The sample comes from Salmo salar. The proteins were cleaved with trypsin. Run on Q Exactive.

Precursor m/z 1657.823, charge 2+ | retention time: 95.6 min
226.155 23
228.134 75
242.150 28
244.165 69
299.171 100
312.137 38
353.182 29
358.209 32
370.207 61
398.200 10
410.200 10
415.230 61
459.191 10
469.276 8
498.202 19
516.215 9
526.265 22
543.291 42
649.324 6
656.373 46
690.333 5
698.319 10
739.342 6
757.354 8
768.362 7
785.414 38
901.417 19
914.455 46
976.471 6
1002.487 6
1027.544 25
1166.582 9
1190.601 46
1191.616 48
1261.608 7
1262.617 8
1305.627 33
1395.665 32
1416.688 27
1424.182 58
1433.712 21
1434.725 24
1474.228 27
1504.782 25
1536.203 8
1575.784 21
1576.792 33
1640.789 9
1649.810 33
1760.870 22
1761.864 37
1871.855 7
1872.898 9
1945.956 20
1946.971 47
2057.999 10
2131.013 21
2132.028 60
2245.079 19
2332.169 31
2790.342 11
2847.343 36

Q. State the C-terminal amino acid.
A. The residue is lysine (K).

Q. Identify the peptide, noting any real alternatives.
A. VQAAVGPMTESLGQGQGQAAKDYIEELQGNPK, probability 99%

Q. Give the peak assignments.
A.
299.171 b3
228.134 b2
244.165 y2
370.207 b4
415.230 y4
1946.971 y18 M+1
656.373 y6
1190.601 y10
914.455 y8
543.291 y5
785.414 y7
1761.864 y16 M+1
1576.792 y14 M+1
1305.627 y11
358.209 y3
353.182 b4-NH3
242.150 internal LQ
1416.688 y12-NH3
1027.544 y9
1434.725 y12 M+1
226.155 y2-H2O
526.265 y5-NH3
1760.870 y16
1433.712 y12
2131.013 y20
1575.784 y14
1945.956 y18
398.200 y4-NH3
459.191 internal PMTE
1166.582 b12-H2O
469.276 b5